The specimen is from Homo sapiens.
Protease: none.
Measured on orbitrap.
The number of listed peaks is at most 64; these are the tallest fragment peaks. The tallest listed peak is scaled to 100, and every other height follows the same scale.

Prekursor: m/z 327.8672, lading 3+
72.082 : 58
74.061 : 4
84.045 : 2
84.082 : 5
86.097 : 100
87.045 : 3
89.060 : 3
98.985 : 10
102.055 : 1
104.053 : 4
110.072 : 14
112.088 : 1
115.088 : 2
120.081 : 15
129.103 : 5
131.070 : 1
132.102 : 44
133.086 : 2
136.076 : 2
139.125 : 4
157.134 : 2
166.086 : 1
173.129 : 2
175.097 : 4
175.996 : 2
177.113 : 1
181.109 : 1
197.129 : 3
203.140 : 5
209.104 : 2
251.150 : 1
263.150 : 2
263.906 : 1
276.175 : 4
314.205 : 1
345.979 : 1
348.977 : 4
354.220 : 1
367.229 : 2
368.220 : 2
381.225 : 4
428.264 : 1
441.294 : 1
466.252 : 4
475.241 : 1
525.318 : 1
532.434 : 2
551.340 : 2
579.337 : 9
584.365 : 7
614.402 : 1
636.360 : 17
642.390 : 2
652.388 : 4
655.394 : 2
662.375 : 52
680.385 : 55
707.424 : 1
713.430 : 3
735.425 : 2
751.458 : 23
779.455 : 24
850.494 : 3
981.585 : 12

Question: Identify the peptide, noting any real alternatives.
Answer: HARTITVAL 99%

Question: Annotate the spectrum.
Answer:
- 72.082: V immonium
- 74.061: T immonium
- 86.097: L/I immonium
- 110.072: H immonium
- 112.088: R-17 immonium
- 132.102: y(1)
- 181.109: a(2)
- 203.140: y(2)
- 209.104: b(2)
- 381.225: b(7)-18^2
- 466.252: b(4)
- 551.340: a(5)
- 579.337: b(5)
- 652.388: a(6)
- 662.375: b(6)-18
- 680.385: b(6)
- 751.458: a(7)
- 779.455: b(7)
- 850.494: b(8)
- 981.585: p

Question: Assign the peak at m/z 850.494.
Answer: Assignment for m/z 850.494: b(8), i.e. the first 8 residues (HARTITVA), charge 1+.

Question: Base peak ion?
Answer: For m/z 86.097, the assignment is L/I immonium: the immonium ion of leucine or isoleucine.